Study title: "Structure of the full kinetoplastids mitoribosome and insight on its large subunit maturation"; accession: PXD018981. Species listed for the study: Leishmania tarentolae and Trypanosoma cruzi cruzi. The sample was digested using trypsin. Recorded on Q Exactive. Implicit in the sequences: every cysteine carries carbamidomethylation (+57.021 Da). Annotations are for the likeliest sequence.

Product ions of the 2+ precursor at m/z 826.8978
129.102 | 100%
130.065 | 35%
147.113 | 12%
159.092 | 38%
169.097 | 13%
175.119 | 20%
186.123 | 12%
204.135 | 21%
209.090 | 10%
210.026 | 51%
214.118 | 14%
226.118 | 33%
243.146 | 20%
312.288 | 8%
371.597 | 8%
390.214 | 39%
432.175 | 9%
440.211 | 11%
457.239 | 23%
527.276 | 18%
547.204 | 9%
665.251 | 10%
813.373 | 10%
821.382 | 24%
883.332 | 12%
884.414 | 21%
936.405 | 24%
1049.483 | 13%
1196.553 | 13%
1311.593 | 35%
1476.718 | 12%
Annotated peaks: 129.102 is y1-H2O; 390.214 is y3; 159.092 is immonium W; 1311.593 is y10; 821.382 is y6; 936.405 is y7; 457.239 is b4; 204.135 is y2; 243.146 is int. NK; 527.276 is y4; 214.118 is b2; 1196.553 is y9; 1049.483 is y8; 186.123 is a2; 147.113 is y1; 440.211 is b4-NH3
Call: VNKDFIDYMHWGK
Est. probability: 0.99
Runners-up: none
Modifications: none; Molecular formula: C77H109N19O20S; Share of listed intensity explained: 61%; Species: Leishmania tarentolae; Precursor neutral mass: 1651.781 Da